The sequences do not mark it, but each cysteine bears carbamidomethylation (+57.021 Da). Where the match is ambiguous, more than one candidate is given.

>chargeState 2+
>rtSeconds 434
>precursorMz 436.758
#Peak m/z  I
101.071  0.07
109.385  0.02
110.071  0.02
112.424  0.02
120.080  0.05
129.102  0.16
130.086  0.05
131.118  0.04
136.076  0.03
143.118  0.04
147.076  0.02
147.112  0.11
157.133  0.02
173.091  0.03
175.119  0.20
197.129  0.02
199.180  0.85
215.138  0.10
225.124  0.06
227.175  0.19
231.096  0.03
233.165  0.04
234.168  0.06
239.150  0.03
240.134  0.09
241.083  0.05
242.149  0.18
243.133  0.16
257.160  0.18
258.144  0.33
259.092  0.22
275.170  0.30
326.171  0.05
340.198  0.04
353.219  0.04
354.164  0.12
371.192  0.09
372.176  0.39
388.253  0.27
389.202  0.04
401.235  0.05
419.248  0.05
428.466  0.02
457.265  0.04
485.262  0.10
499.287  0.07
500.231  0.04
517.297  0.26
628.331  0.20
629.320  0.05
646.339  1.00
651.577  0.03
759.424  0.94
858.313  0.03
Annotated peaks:
646.34  y5
759.42  y6
199.18  a2
372.18  int. IEE
258.14  y2-NH3
275.17  y2
388.25  y3
517.30  y4
259.09  int. EE
628.33  y5-H2O
227.18  b2
257.16  y2-H2O
242.15  int. IQ
129.10  y1-H2O
243.13  int. IE
354.16  int. IEE-H2O
147.11  y1
215.14  int. IE-CO
485.26  b4
371.19  int. EIQ
499.29  y4-H2O
101.07  imm. Q
225.12  int. IE-H2O
241.08  int. EE-H2O
130.09  y1-NH3
457.27  a4
500.23  int. EEIQ
231.10  int. EE-CO
Candidate sequences:
#1 LIEEIQK (confidence 50%)
#2 IIEEIQK (confidence 20%)
#3 ILEELQK (confidence 20%)

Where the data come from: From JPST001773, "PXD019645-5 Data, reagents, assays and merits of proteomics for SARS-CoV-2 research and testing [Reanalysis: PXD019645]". The proteins underwent trypsin digestion. Analysis was carried out on Orbitrap Fusion Lumos.